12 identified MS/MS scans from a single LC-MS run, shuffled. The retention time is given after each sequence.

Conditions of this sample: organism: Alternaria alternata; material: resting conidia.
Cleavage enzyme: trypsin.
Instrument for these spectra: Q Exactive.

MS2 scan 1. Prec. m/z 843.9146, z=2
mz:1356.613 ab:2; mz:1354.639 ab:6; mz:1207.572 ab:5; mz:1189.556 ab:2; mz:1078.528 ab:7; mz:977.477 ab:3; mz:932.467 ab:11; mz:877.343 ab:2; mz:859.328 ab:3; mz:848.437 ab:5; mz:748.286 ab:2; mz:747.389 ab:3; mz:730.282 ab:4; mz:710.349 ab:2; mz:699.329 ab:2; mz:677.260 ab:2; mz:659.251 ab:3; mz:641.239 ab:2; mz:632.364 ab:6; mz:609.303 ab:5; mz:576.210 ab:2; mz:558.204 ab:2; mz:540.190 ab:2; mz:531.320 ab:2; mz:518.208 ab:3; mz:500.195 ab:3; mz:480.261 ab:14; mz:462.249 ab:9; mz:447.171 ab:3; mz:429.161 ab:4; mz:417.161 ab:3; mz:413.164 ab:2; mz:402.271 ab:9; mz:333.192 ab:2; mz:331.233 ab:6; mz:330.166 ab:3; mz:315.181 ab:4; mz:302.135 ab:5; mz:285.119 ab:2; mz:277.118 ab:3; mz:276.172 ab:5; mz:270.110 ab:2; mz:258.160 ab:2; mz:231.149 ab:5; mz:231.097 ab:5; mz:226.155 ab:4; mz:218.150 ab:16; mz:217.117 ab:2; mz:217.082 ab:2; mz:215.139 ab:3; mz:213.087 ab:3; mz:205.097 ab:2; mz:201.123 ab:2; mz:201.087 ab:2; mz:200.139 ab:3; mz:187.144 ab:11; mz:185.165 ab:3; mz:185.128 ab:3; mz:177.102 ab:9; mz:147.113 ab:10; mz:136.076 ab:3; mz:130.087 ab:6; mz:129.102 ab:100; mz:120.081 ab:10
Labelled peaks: y1 = 147.113 | y2 = 218.150 | y3 = 331.233 | y4 = 402.271 | y6 = 632.364 | y7 = 747.389 | y8 = 848.437 | y9 = 977.477 | y10 = 1078.528 | y11 = 1207.572 | y12 = 1354.639 | b2 = 205.097 | b3 = 333.192 | b4 = 480.261 | b5 = 609.303 | b6 = 710.349 | y1-H2O = 129.102 | y1-NH3 = 130.087 | y2-H2O = 200.139 | y2-NH3 = 201.123 | y11-H2O = 1189.556 | b3-H2O = 315.181 | b4-H2O = 462.249 | a2 = 177.102 | internal-TEA = 302.135 | internal-DTEA = 417.161 | internal-TETD = 447.171 | F immonium = 120.081
Peptide candidates:
1. GFKFETETDTEAIAK (prob. 99%)
RT: 27.9 min

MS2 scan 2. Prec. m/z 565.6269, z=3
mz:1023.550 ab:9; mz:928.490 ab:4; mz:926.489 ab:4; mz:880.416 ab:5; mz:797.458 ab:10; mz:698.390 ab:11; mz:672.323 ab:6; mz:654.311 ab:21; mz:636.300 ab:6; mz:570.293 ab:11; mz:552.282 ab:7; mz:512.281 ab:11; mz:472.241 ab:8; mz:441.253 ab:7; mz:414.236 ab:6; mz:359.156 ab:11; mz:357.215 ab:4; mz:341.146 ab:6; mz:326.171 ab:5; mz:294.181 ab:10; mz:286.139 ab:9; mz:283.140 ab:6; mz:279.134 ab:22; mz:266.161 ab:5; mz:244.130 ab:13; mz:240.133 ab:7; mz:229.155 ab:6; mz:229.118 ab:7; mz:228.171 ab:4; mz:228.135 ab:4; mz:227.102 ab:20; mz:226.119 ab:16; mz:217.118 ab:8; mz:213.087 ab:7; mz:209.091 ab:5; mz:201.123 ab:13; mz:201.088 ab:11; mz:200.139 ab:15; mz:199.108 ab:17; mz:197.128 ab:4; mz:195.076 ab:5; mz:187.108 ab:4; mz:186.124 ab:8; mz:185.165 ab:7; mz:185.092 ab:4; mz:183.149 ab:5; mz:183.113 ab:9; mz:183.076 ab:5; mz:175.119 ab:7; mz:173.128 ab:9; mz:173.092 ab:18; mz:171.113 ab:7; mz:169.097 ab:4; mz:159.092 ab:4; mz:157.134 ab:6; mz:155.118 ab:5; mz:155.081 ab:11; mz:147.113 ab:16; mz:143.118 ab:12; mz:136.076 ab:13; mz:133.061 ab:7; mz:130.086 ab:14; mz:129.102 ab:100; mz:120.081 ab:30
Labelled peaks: y1 = 147.113 | y2 = 294.181 | y3 = 441.253 | y4 = 570.293 | y5 = 698.390 | y6 = 797.458 | y7 = 926.489 | y8 = 1023.550 | y8++ = 512.281 | b2 = 201.088 | b6 = 672.323 | y1-H2O = 129.102 | y1-NH3 = 130.086 | y4-H2O = 552.282 | b2-H2O = 183.076 | b6-H2O = 654.311 | b8-H2O = 880.416 | a2 = 173.092 | internal-PEV = 326.171 | internal-LDK = 357.215 | internal-DKD = 359.156 | internal-LDKD = 472.241 | F immonium = 120.081
Peptide candidates:
1. EALDKDPEVKEFFK (prob. 99%)
RT: 29.4 min

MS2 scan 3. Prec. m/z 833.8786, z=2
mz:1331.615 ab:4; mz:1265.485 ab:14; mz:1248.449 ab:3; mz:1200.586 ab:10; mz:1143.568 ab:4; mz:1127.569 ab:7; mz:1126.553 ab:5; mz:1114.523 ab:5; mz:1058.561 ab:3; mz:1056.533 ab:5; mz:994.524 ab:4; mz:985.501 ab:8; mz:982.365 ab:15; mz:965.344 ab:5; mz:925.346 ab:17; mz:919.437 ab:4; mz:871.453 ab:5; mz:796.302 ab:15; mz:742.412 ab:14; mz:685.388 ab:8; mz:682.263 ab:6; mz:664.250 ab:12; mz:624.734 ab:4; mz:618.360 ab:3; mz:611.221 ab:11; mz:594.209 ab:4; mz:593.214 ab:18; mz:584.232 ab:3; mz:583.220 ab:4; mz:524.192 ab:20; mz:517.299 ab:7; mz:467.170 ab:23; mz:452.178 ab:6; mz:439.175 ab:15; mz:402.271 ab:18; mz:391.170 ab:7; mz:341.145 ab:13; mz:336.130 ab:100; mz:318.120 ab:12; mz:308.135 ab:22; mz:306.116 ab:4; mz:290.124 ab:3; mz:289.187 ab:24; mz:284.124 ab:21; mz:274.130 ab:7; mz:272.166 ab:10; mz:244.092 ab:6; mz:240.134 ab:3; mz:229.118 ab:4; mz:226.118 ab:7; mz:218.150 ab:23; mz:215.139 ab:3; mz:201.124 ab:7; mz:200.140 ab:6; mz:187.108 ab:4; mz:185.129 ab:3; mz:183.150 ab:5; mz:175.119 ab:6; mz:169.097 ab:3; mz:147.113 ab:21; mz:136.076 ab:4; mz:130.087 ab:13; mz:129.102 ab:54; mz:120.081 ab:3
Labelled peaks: y1 = 147.113 | y2 = 218.150 | y3 = 289.187 | y4 = 402.271 | y5 = 517.299 | y7 = 685.388 | y8 = 742.412 | y9 = 871.453 | y10 = 985.501 | y11 = 1056.533 | y12 = 1143.568 | y13 = 1200.586 | y14 = 1331.615 | b3 = 336.130 | b4 = 467.170 | b5 = 524.192 | b6 = 611.221 | b7 = 682.263 | b8 = 796.302 | b9 = 925.346 | b10 = 982.365 | b13 = 1265.485 | y1-H2O = 129.102 | y1-NH3 = 130.087 | y2-H2O = 200.140 | y2-NH3 = 201.124 | b3-H2O = 318.120 | b6-H2O = 593.214 | b7-H2O = 664.250 | b10-NH3 = 965.344 | b13-NH3 = 1248.449 | b13-NH3++ = 624.734 | a3 = 308.135 | a4 = 439.175 | internal-PA = 169.097 | internal-IA = 185.129 | internal-GPA = 226.118 | internal-DI = 229.118 | internal-NE = 244.092 | internal-EGP = 284.124 | internal-GPAD = 341.145
Peptide candidates:
1. [Gln->pyro-Glu]-QSHMGSANEGPADIAAK (prob. 99%)
RT: 21.1 min

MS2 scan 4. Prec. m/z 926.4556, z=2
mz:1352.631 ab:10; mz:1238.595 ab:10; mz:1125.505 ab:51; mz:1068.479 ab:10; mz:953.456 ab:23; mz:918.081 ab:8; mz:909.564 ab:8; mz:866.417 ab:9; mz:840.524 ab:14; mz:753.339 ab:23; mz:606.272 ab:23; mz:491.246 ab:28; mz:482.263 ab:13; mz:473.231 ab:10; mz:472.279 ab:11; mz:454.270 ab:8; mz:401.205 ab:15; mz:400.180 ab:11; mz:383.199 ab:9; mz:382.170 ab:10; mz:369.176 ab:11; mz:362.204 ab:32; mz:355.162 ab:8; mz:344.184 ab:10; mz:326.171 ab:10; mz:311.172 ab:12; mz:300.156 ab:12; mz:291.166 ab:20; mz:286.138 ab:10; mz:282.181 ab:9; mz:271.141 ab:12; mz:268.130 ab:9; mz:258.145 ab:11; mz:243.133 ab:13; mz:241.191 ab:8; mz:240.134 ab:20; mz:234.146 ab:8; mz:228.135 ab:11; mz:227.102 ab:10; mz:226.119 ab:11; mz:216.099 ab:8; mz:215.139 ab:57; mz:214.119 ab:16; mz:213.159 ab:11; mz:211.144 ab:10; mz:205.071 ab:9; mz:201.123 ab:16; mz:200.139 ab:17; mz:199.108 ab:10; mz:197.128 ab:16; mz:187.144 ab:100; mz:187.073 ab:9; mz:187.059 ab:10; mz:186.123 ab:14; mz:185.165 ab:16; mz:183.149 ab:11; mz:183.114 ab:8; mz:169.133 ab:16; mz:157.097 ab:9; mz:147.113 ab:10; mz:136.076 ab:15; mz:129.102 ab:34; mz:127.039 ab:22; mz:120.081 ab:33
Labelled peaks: y1 = 147.113 | y2 = 234.146 | y3 = 291.166 | y4 = 362.204 | y5 = 491.246 | y6 = 606.272 | y7 = 753.339 | y8 = 866.417 | y9 = 953.456 | y10 = 1068.479 | y11 = 1125.505 | y12 = 1238.595 | y13 = 1352.631 | b2 = 215.139 | b3 = 344.184 | b4 = 401.205 | y1-H2O = 129.102 | y5-H2O = 473.231 | b2-H2O = 197.128 | b3-H2O = 326.171 | b4-H2O = 383.199 | b5-H2O = 482.263 | a2 = 187.144 | internal-GV = 157.097 | internal-SL-H2O = 183.114 | internal-VN-CO = 186.123 | internal-EG = 187.073 | internal-NI-CO = 200.139 | internal-SL = 201.123 | internal-VN = 214.119 | internal-AGS = 216.099 | internal-NI = 228.135 | internal-LE = 243.133 | internal-EGV-H2O = 268.130 | internal-GVN = 271.141 | internal-EGV = 286.138 | internal-LEG = 300.156 | internal-EGVN = 400.180 | F immonium = 120.081
Peptide candidates:
1. TLEGVNIGDSLFDEAGSK (prob. 99%)
RT: 43.6 min

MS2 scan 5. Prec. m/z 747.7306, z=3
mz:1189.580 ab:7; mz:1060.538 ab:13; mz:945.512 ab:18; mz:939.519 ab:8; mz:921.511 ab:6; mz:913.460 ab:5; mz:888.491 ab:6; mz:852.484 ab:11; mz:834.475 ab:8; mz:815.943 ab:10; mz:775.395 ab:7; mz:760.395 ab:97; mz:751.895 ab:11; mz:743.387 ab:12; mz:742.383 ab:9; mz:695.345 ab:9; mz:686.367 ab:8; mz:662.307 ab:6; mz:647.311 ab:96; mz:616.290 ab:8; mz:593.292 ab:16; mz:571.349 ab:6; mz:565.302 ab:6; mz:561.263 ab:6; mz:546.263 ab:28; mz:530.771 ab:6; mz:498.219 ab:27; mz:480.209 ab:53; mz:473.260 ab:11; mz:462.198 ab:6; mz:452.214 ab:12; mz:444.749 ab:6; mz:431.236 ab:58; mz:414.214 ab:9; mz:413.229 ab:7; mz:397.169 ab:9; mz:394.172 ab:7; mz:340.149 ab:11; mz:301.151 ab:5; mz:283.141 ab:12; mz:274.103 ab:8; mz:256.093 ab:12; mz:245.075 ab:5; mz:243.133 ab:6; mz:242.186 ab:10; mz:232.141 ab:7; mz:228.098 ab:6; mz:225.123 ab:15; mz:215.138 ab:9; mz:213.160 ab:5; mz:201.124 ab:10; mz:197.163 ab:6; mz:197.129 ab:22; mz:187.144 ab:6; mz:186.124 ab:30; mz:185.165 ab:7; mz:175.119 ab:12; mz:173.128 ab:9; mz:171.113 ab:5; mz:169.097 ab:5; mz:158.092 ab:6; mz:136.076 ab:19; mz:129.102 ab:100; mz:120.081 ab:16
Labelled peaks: y1 = 175.119 | y2 = 232.141 | y4 = 431.236 | y5 = 546.263 | y6 = 647.311 | y7 = 760.395 | y8 = 888.491 | y8++ = 444.749 | y9 = 945.512 | y9++ = 473.260 | y10 = 1060.538 | y10++ = 530.771 | y11 = 1189.580 | y14++ = 751.895 | y15++ = 815.943 | b2 = 225.123 | b3 = 340.149 | b4 = 397.169 | b5 = 498.219 | b8 = 852.484 | b9 = 939.519 | y1-NH3 = 158.092 | y4-NH3 = 414.214 | y7-H2O = 742.383 | y14-NH3++ = 743.387 | b5-H2O = 480.209 | b6-H2O = 593.292 | b8-H2O = 834.475 | b9-H2O = 921.511 | a2 = 197.129 | internal-LS-CO = 173.128 | internal-GK = 186.124 | internal-TL-CO = 187.144 | internal-LS = 201.124 | internal-TL = 215.138 | internal-LK = 242.186 | internal-LE = 243.133 | internal-ED = 245.075 | internal-DGT-H2O = 256.093 | internal-DGT = 274.103 | internal-DGK = 301.151
Peptide candidates:
1. [Gln->pyro-Glu]-QLDGTLKLSLEDGKLTDQAGR (prob. 99%)
RT: 41.1 min

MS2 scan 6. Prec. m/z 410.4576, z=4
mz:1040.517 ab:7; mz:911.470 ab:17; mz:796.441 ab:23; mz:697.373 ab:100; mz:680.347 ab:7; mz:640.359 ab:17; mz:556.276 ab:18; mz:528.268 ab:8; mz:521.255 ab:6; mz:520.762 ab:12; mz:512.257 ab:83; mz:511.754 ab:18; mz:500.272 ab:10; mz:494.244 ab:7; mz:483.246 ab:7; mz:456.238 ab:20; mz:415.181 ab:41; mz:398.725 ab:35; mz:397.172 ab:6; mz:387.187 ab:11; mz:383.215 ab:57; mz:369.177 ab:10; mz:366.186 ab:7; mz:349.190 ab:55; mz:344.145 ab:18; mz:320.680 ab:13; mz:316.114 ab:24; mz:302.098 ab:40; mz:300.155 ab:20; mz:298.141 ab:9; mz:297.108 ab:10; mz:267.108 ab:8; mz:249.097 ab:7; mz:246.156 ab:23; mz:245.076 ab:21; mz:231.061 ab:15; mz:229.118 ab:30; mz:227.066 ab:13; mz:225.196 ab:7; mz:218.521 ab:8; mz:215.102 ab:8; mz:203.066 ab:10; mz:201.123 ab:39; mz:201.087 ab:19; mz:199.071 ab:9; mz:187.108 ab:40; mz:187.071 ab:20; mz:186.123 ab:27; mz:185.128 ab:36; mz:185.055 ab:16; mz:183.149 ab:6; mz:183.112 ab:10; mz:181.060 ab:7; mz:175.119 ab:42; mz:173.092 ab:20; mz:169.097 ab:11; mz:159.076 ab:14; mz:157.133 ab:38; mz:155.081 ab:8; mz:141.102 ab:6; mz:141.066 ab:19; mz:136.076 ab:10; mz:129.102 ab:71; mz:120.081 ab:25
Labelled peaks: y1 = 175.119 | y2 = 246.156 | y3 = 383.215 | y4 = 512.257 | y5++ = 320.680 | y6 = 697.373 | y6++ = 349.190 | y7 = 796.441 | y7++ = 398.725 | y8 = 911.470 | y8++ = 456.238 | y9 = 1040.517 | y9++ = 520.762 | y10++ = 556.276 | b2 = 185.128 | b3 = 300.155 | b4 = 415.181 | b5 = 528.268 | y3-NH3 = 366.186 | y4-H2O = 494.244 | y6-NH3 = 680.347 | y9-H2O++ = 511.754 | b4-H2O = 397.172 | a2 = 157.133 | a4 = 387.187 | a5 = 500.272 | internal-AD-CO = 159.076 | internal-AE-CO = 173.092 | internal-GK = 186.123 | internal-AD = 187.071 | internal-DV-CO = 187.108 | internal-AE = 201.087 | internal-DL-CO = 201.123 | internal-DD-CO = 203.066 | internal-DV = 215.102 | internal-ED-H2O = 227.066 | internal-DL = 229.118 | internal-DD = 231.061 | internal-ED = 245.076 | internal-EH-H2O = 249.097 | internal-EH = 267.108 | internal-ADD = 302.098 | internal-AED = 316.114 | internal-DDL = 344.145
Peptide candidates:
1. LADDLAEDVGKEHAR (prob. 99%)
RT: 19.5 min

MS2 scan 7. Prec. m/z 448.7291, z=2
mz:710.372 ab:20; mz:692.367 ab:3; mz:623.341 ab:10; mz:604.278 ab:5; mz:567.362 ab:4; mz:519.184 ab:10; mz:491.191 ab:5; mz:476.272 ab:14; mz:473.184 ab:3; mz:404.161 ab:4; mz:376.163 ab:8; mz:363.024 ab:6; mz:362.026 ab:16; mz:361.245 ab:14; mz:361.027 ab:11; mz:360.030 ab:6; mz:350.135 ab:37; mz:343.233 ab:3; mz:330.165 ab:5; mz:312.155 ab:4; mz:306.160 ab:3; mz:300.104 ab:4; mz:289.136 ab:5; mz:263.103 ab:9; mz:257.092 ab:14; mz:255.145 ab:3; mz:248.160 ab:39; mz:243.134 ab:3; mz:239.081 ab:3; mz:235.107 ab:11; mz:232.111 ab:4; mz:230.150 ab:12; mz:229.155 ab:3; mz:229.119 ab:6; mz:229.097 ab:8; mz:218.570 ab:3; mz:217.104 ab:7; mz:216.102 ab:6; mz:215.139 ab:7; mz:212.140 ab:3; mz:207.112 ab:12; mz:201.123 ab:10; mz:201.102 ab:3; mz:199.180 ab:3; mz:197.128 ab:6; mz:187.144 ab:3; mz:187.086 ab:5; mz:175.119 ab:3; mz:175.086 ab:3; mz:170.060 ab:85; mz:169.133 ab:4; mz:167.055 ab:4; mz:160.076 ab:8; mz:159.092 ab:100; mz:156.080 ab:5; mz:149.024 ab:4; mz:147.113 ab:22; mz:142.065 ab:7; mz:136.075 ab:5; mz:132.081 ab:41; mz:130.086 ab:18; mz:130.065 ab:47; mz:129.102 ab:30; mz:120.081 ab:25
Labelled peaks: y1 = 147.113 | y2 = 248.160 | y3 = 361.245 | y4 = 476.272 | y5 = 623.341 | y6 = 710.372 | y1-H2O = 129.102 | y1-NH3 = 130.086 | y2-H2O = 230.150 | y3-H2O = 343.233 | y6-H2O = 692.367 | internal-DLT-H2O = 312.155 | internal-DLT = 330.165 | internal-SFD = 350.135 | F immonium = 120.081 | W immonium = 159.092
Peptide candidates:
1. WSFDLTK (prob. 99%)
RT: 37.6 min

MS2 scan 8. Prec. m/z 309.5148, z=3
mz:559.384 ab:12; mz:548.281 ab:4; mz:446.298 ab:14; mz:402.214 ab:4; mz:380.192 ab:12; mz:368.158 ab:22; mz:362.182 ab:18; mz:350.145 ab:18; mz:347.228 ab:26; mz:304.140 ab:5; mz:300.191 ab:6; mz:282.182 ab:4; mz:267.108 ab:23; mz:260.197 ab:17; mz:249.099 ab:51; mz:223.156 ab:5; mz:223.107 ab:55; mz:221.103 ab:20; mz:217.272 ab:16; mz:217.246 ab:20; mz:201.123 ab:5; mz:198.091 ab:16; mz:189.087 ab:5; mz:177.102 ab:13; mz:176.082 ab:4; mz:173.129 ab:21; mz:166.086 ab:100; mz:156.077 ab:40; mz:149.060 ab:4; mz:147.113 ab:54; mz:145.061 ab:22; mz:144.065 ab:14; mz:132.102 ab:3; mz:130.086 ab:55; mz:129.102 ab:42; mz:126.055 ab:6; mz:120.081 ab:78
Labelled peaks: y1 = 147.113 | y2 = 260.197 | y3 = 347.228 | y4 = 446.298 | y5 = 559.384 | b3 = 368.158 | y1-H2O = 129.102 | y1-NH3 = 130.086 | b3-H2O = 350.145 | internal-IVS-H2O = 282.182 | internal-IVS = 300.191 | internal-EHI-H2O = 362.182 | internal-EHI = 380.192
Peptide candidates:
1. TEHIVSLK (prob. 99%)
RT: 16.8 min

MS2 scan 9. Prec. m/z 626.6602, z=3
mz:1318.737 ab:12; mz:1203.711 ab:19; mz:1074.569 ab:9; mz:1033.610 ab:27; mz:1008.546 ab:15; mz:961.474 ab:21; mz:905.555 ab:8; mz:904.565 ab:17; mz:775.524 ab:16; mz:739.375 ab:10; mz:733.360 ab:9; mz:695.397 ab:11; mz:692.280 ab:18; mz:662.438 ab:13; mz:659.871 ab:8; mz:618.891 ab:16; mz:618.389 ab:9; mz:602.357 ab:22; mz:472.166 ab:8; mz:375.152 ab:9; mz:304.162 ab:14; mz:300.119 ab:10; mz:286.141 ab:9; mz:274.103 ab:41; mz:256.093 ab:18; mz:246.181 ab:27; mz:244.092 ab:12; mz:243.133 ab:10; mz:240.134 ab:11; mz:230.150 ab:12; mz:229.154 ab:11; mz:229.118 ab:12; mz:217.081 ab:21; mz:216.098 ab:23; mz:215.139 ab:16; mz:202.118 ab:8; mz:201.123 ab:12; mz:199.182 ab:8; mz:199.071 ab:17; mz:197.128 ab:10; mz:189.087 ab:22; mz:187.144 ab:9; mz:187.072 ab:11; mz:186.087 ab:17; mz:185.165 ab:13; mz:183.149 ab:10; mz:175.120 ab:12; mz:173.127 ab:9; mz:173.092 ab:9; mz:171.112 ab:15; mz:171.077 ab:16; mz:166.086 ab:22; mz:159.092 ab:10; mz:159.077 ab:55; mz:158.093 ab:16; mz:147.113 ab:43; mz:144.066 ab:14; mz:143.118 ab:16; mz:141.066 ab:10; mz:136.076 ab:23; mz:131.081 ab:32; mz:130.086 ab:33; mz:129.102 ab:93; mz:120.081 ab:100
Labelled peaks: y1 = 147.113 | y2 = 246.181 | y5 = 662.438 | y6 = 775.524 | y7 = 904.565 | y8 = 1033.610 | y10 = 1203.711 | y10++ = 602.357 | y11 = 1318.737 | y11++ = 659.871 | y12++ = 695.397 | b2 = 159.077 | b3 = 274.103 | b4 = 375.152 | y1-H2O = 129.102 | y1-NH3 = 130.086 | y2-NH3 = 229.154 | b2-H2O = 141.066 | b3-H2O = 256.093 | b5-NH3 = 472.166 | a2 = 131.081 | internal-GL-CO = 143.118 | internal-NA-CO = 158.093 | internal-GL = 171.112 | internal-NA = 186.087 | internal-AD = 187.072 | internal-DT-CO = 189.087 | internal-DT-H2O = 199.071 | internal-LE-CO = 215.139 | internal-TN = 216.098 | internal-DT = 217.081 | internal-LE = 243.133 | internal-ADG = 244.092 | internal-DGL = 286.141 | F immonium = 120.081
Peptide candidates:
1. TGDTNADGLEEIRFIVK (prob. 99%)
RT: 39.9 min

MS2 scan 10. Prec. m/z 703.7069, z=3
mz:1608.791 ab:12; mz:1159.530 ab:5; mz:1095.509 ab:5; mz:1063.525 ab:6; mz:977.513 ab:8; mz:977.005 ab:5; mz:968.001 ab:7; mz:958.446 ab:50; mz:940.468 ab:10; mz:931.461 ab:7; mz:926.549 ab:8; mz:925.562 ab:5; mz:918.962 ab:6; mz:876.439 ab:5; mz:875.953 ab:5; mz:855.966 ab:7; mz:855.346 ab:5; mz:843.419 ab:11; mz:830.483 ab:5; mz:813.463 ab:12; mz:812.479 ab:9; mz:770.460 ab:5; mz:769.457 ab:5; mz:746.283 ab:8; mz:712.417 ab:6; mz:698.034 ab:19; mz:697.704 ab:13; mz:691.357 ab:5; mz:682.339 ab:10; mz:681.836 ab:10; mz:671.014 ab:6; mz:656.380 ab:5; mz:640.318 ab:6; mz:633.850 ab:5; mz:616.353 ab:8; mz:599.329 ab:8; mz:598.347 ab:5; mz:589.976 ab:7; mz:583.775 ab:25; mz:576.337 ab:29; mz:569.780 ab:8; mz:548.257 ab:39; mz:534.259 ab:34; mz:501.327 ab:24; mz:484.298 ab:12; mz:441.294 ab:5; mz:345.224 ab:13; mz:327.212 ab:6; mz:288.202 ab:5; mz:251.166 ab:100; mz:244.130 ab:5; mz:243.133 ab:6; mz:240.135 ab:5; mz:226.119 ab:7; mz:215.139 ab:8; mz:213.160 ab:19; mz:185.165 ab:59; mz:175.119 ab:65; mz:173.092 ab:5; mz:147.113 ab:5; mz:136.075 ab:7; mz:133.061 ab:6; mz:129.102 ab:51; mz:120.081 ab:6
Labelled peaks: y1 = 175.119 | y4 = 501.327 | y4++ = 251.166 | y5 = 616.353 | y7 = 830.483 | y10++ = 576.337 | y11++ = 633.850 | y12++ = 691.357 | y15+++ = 589.976 | b2 = 213.160 | b7 = 843.419 | b8 = 958.446 | b9 = 1095.509 | b9++ = 548.257 | b10++ = 583.775 | b11++ = 640.318 | b14 = 1608.791 | b17++ = 968.001 | y4-NH3 = 484.298 | y5-H2O = 598.347 | y5-NH3 = 599.329 | y6-NH3 = 712.417 | y7-H2O = 812.479 | y7-NH3 = 813.463 | y8-H2O = 925.562 | y8-NH3 = 926.549 | y15-NH3++ = 875.953 | y16-NH3++ = 940.468 | b12-H2O++ = 681.836 | a2 = 185.165 | p-H2O+++ = 697.704 | p-NH3+++ = 698.034 | internal-LT = 215.139 | internal-IE = 243.133 | internal-GLR = 327.212 | b12-H2O++ M+1 = 682.339
Peptide candidates:
1. VIETERDDHALTIDGLRR (prob. 99%)
RT: 22.5 min

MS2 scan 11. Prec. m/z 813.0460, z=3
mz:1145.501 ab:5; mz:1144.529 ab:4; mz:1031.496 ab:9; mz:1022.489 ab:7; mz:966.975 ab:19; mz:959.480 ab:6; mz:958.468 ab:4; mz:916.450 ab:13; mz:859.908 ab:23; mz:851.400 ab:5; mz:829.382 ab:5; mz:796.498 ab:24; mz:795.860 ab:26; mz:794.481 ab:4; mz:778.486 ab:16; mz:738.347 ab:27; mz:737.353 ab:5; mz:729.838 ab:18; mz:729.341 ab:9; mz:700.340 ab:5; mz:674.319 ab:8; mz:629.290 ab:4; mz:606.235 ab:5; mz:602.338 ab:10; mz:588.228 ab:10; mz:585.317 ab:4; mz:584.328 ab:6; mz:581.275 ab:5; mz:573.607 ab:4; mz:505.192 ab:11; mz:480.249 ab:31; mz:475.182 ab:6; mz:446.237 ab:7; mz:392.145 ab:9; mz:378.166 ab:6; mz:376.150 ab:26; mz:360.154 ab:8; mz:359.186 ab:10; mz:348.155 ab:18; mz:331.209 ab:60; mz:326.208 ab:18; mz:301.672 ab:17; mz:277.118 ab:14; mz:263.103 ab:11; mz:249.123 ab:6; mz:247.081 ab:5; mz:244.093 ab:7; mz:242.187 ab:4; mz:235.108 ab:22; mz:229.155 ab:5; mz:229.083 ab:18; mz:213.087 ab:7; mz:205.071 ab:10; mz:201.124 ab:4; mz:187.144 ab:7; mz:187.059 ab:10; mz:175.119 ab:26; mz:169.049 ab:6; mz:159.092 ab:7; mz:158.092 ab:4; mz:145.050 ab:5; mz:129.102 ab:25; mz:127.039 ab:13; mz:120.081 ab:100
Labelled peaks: y1 = 175.119 | y3 = 331.209 | y4 = 446.237 | y5 = 602.338 | y5++ = 301.672 | y6++ = 359.186 | y8++ = 480.249 | y10++ = 581.275 | y11++ = 674.319 | y12++ = 738.347 | y13++ = 795.860 | y14++ = 859.908 | y15++ = 916.450 | y16++ = 966.975 | y17++ = 1031.496 | b2 = 229.083 | b3 = 376.150 | b4 = 505.192 | b5 = 606.235 | y1-NH3 = 158.092 | y5-H2O = 584.328 | y6-NH3 = 700.340 | y7-NH3 = 829.382 | y10-NH3 = 1144.529 | y12-H2O++ = 729.341 | y12-NH3++ = 729.838 | y14-NH3++ = 851.400 | y16-NH3++ = 958.468 | y17-H2O++ = 1022.489 | b5-H2O = 588.228 | a3 = 348.155 | internal-DF-CO = 235.108 | internal-LK = 242.187 | internal-DQ = 244.093 | internal-FE-CO = 249.123 | internal-DF = 263.103 | internal-FE = 277.118 | internal-FET-H2O = 360.154 | internal-FET = 378.166 | internal-DFE = 392.145 | F immonium = 120.081 | W immonium = 159.092
Peptide candidates:
1. [Acetyl]-ADFETLKDQWSDIEDRDGVR (prob. 99%)
RT: 44.8 min

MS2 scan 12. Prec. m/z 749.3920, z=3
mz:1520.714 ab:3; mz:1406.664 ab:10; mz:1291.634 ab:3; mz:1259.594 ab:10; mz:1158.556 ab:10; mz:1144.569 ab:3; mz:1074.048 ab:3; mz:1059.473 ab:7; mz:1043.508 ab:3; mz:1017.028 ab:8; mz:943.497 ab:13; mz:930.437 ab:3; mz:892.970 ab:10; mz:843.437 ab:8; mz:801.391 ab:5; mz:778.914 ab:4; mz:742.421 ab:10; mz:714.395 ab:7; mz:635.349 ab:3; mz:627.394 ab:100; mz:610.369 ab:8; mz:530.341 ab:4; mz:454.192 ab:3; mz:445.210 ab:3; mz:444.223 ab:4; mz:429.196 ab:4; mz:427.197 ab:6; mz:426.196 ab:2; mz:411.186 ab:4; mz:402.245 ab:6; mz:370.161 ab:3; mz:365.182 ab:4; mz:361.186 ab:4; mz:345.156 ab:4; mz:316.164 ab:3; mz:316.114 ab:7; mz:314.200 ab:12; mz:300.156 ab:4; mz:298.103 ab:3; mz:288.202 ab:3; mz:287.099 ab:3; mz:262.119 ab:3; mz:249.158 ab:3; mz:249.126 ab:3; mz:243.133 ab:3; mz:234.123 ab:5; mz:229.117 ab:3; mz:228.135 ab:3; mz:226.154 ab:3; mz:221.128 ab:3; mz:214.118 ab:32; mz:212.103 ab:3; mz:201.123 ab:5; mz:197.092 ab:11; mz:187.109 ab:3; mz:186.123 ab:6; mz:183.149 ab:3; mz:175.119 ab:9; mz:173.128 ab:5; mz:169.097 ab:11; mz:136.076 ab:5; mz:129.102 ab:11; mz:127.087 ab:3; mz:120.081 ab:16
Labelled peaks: y1 = 175.119 | y2 = 288.202 | y3 = 402.245 | y4 = 530.341 | y5 = 627.394 | y5++ = 314.200 | y6 = 742.421 | y12++ = 714.395 | y13++ = 778.914 | y14++ = 843.437 | y15++ = 892.970 | y16++ = 943.497 | y17++ = 1017.028 | y18++ = 1074.048 | b2 = 214.118 | b3 = 361.186 | y5-NH3 = 610.369 | b2-NH3 = 197.092 | b4-H2O = 444.223 | b4-NH3 = 445.210 | a2 = 186.123 | internal-TV-CO = 173.128 | internal-TV = 201.123 | internal-FT-CO = 221.128 | internal-PK = 226.154 | internal-NI = 228.135 | internal-VE = 229.117 | internal-NF-CO = 234.123 | internal-EI = 243.133 | internal-FT = 249.126 | internal-NF = 262.119 | F immonium = 120.081
Peptide candidates:
1. VNFTVEEIRGLMDDPKNIR (prob. 99%)
RT: 40.3 min